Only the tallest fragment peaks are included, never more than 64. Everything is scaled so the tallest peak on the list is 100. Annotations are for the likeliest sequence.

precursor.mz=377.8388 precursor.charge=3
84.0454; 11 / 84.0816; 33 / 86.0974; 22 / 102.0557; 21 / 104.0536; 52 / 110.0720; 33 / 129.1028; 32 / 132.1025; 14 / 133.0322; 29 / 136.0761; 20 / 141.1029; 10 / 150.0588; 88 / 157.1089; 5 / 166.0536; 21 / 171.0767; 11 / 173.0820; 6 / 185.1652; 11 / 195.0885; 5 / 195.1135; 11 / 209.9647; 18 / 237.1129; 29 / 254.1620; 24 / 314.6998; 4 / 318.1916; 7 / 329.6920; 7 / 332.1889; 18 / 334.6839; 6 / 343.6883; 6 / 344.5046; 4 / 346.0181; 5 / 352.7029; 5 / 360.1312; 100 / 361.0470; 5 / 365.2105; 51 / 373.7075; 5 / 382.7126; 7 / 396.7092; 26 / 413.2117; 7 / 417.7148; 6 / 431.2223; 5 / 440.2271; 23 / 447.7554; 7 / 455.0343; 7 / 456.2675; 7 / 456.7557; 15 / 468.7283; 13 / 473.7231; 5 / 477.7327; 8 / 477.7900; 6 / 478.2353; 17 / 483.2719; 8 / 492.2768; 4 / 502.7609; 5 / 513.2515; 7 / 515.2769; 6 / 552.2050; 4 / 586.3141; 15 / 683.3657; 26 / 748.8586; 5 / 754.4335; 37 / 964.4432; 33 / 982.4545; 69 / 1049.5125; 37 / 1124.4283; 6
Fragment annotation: 150.0588 -> y(1), 254.1620 -> b(2), 332.1889 -> b(6)²⁺, 396.7092 -> b(7)²⁺, 440.2271 -> b(8)²⁺, 982.4545 -> b(9), 431.2223 -> b(8)-H2O²⁺, 964.4432 -> b(9)-H2O, 84.0454 -> immonium E-H2O, 84.0816 -> immonium K-NH3, 102.0557 -> immonium E, 104.0536 -> immonium M, 110.0720 -> immonium H
Top candidate: RPSKGHESCM
Conf.: very strong, 99%
Modifications: none
Formula: C44H74N16O15S2
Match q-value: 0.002
Taxon: Homo sapiens
Stretches of unproven order: R1-P2, S3-H6

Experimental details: Taxon: Homo sapiens. Sample conditions: material: ovarian tumor tissue; clinical group: high-grade serous ovarian carcinoma; extract: MHC class I immunoprecipitated peptides (W6/32). Enzyme: none (no digestion step). Run on Q Exactive HF.